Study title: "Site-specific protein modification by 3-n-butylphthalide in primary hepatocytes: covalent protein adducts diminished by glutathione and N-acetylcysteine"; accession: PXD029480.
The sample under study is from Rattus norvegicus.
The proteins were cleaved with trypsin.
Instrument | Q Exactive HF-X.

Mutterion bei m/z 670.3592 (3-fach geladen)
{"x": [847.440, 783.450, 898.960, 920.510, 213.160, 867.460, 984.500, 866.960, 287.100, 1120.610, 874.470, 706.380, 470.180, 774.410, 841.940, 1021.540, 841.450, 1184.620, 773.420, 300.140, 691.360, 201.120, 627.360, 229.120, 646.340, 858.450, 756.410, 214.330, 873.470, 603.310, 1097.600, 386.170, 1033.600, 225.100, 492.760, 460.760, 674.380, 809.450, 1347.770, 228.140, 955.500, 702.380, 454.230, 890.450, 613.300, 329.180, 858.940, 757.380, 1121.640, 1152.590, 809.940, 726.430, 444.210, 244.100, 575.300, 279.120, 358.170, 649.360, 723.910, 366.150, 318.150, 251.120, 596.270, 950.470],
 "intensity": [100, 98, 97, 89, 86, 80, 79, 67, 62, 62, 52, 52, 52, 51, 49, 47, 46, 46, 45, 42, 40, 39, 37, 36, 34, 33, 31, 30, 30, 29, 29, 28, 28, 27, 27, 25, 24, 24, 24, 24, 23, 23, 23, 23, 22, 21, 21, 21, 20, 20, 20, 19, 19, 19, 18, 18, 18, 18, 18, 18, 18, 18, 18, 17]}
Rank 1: VLDGNVNLSLHGVAM[Oxidation]NAIR
Chance of being right: 99%
Modifications: oxidation on M15 | Mass error: +1.7 ppm | Matched intensity: 53% | Cleavages seen: 10 of 18 | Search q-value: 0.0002 | Protein: Peroxisomal acyl-coenzyme A oxidase 2 (Acox2, P97562) | Neutral mass: 2008.056 Da | Stretches of unproven order: G4-V6, G12-V13, A14-R19
Fragment annotation: y8 = 847.440; y8-CH4SO = 783.450; y17²⁺ = 898.960; y9-CH4SO = 920.510; b2 = 213.160; y17-CH4SO²⁺ 13C = 867.460; y9 = 984.500; y17-CH4SO²⁺ = 866.960; internal DGN = 287.100; y13²⁺ = 706.380; y16²⁺ = 841.450; y11 = 1184.620; y6 = 691.360; y6-CH4SO = 627.360; y10 = 1097.600; internal DGNV = 386.170; y10-CH4SO = 1033.600; y9²⁺ = 492.760; y9-CH4SO²⁺ = 460.760; y13-CH4SO²⁺ = 674.380; y16-CH4SO²⁺ = 809.450; y18²⁺ = 955.500; y17-NH3²⁺ = 890.450; y7-CH4SO = 726.430; y12²⁺ = 649.360; internal VAM[Oxidation] = 318.150